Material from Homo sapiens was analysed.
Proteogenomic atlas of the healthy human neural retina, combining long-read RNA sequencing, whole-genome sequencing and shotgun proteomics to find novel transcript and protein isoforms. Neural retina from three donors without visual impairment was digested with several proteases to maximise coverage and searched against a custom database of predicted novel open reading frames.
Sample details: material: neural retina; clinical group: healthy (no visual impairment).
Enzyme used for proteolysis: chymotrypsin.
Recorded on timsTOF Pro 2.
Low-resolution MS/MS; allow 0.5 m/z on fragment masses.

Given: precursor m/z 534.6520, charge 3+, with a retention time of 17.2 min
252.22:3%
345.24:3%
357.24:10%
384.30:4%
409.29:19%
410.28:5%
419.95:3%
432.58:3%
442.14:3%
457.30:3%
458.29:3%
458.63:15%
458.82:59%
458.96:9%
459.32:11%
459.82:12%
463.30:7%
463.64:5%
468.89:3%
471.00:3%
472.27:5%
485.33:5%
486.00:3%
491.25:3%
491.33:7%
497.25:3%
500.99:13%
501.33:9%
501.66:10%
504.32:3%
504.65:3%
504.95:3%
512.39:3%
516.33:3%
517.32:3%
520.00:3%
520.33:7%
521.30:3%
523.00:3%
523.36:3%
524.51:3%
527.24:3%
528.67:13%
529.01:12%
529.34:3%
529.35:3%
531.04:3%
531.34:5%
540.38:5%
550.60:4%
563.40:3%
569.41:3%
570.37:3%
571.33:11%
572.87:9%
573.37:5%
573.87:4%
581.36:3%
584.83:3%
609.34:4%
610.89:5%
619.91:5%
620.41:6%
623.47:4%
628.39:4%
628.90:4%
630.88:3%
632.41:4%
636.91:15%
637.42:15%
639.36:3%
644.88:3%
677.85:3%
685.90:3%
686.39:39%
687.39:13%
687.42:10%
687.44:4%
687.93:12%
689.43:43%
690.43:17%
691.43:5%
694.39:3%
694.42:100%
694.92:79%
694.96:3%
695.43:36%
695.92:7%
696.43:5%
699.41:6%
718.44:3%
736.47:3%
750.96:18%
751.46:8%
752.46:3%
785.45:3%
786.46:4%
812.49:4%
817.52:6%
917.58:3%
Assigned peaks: y12^2+ (694.42), y8^2+ (458.82), y6 (689.43), b6 (686.39), y7^2+ (409.29), y13^2+ (750.96), y6 iso1 (690.43), y11^2+ (636.91), p-18^3+ (528.67), b6 iso1 (687.39), y13^3+ (500.99), b5 (571.33), y10^2+ (572.87), y7 (817.52), y5 (632.41), b7 (785.45), y4 (504.32)
Interpretation: TLDKLDVKGKRVVM, 0.99
Modified residues: none | Molecular formula: C70H128N20O20S | Calculated mass: 1600.9334 Da | Error: +0.5 ppm | Intensity explained: 43% | Neutral mass: 1600.934 Da